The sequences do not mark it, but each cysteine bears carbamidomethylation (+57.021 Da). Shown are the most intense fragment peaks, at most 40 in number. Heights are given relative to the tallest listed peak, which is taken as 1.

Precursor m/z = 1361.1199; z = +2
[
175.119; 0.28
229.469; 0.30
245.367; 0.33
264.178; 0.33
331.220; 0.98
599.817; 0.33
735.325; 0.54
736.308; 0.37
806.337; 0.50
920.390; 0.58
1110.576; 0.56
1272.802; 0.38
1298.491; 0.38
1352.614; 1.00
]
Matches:
  GAVAGGLIQDLDNCSVMAVDCEDRR, probability 60%
Fragment ions: y_1+ +R 175.119, y_2+ +R 331.220, y_5+ +CED 735.325, y_13++ 806.337, y_15++ +LD 920.390, b_12+ 1110.576, parent-NH3++ 1352.614

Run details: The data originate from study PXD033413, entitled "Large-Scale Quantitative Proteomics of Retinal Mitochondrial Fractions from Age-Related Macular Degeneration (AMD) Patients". Sampled organism(s): Homo sapiens. Experimental condition: material: retinal pigment epithelium, organelle-enriched fraction; clinical group: no AMD (Minnesota Grading System stage 1). The protease here was trypsin. Spectrometer: Orbitrap Fusion Lumos.